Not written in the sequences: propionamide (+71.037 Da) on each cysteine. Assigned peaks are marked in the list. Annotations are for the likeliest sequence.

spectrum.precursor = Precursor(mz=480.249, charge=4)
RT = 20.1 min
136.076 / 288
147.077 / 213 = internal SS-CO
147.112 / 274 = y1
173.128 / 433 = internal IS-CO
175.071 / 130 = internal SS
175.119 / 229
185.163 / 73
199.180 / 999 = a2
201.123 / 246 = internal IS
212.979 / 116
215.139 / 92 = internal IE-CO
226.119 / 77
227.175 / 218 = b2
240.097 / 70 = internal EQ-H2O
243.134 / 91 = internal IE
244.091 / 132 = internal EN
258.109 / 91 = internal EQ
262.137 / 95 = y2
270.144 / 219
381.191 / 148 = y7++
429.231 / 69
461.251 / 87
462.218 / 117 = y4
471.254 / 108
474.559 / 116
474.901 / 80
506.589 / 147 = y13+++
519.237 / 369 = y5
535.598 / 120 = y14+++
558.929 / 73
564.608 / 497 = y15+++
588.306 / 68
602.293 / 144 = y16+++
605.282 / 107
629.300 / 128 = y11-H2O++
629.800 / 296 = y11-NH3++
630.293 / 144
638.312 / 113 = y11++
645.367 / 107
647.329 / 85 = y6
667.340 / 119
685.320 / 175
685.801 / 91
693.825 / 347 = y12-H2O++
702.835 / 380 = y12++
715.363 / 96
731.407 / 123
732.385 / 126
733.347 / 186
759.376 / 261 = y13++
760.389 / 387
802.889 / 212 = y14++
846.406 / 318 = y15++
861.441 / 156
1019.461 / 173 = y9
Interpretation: IISSIEQKEENKGGE(+14.02)DK
Confidence: strong, 85%
Mods: methylation on E15
Explained intensity: 67%
Cleavages seen: 13 of 16
Neutral mass: 1916.967 Da
Order not shown by the fragments: Q7-K8, G14-E15

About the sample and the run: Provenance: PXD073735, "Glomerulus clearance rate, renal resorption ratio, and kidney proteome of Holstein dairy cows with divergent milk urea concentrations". The sample analysed here came from Bos taurus. Experimental condition: strain: German Holstein; material: kidney cortex and medulla; medium: total mixed ration, 15% crude protein. The protease here was trypsin. The measurements were made on Q Exactive HF.